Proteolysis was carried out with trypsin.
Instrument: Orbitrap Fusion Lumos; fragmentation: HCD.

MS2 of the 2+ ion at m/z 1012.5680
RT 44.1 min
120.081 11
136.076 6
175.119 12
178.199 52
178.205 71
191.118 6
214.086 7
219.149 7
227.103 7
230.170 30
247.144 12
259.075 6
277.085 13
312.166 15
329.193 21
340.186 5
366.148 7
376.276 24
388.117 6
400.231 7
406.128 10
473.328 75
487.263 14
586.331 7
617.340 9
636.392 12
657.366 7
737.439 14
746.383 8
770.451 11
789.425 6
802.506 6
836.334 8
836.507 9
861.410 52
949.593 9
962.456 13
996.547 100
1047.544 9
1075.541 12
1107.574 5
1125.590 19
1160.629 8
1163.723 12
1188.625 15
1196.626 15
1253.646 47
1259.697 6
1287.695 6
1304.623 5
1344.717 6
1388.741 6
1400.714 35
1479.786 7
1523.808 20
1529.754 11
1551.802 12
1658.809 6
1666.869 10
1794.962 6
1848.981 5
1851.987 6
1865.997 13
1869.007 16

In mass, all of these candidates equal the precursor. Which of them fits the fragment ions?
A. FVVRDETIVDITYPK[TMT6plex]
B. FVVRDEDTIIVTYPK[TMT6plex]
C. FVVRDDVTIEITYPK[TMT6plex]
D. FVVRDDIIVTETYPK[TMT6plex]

B; FVVRDEDTIIVTYPK[TMT6plex]. Matched b and y ions per candidate: 10 for A, 17 for B, 9 for C and 9 for D.

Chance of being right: 0.99
Fragment matches: 376.28 [y1 +K[TMT6plex]]; 473.33 [y2 +P]; 636.39 [y3 +Y]; 737.44 [y4 +T]; 836.51 [y5 +V]; 949.59 [y6 +I]; 1163.72 [y8 +TI]; 247.14 [b2 +FV]; 617.34 [b5 +VRD]; 746.38 [b6 +E]; 861.41 [b7 +D]; 962.46 [b8 +T]; 1075.54 [b9 +I]; 1188.63 [b10 +I]; 1287.70 [b11 +V]; 1388.74 [b12 +T]; 1551.80 [b13 +Y]; 219.15 [a2]; 1047.54 [a9]; 1160.63 [a10]; 1259.70 [a11]; 1523.81 [a13]; 120.08 [imm F]; 136.08 [imm Y]; 230.17 [whole tag]